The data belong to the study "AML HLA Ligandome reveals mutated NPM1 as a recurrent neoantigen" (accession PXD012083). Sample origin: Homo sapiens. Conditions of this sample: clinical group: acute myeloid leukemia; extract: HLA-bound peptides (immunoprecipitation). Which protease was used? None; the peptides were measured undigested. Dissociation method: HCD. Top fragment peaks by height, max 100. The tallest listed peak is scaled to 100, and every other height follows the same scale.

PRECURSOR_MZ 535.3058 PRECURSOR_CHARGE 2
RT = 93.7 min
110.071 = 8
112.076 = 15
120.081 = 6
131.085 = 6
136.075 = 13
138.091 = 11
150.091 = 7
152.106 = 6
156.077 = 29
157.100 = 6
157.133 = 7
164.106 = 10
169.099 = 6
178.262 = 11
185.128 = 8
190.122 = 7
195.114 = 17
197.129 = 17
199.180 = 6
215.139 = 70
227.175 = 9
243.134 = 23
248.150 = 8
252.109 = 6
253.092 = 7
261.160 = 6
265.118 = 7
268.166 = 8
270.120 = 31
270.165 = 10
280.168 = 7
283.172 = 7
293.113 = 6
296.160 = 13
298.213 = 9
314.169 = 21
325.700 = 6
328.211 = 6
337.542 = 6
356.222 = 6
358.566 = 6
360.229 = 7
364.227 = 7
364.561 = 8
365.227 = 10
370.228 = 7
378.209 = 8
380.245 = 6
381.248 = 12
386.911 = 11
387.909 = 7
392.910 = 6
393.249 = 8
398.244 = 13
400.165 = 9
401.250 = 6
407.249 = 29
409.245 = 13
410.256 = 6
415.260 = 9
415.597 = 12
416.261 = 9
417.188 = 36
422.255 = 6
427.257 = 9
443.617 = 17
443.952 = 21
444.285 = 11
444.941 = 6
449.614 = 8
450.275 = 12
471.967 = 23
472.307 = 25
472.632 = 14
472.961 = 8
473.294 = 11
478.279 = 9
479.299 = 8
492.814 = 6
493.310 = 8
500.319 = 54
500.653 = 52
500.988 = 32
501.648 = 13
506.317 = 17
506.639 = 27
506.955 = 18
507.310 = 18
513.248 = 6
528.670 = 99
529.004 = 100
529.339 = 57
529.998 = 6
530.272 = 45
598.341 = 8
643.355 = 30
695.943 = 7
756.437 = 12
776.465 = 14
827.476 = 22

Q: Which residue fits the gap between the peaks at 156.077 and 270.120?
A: The two peaks differ by 114.043; this matches asparagine (N), residue mass 114.043.

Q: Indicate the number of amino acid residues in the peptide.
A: The peptide has 9 residues.

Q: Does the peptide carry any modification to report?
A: No, none to report.

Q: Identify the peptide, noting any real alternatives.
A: EIALIIFNH [0.99]

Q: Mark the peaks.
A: {"110.071": "immonium H", "120.081": "immonium F", "156.077": "y1", "215.139": "a2", "243.134": "b2", "252.109": "y2-H2O", "253.092": "y2-NH3", "270.120": "y2", "296.160": "b3-H2O", "298.213": "internal IAL", "314.169": "b3", "400.165": "y3-NH3", "409.245": "b4-H2O", "417.188": "y3", "427.257": "b4", "513.248": "y4-NH3", "530.272": "y4", "643.355": "y5", "756.437": "y6", "827.476": "y7"}

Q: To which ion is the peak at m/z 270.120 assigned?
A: The annotation at m/z 270.120 is y2, which stands for the last 2 residues (NH), charge 1+.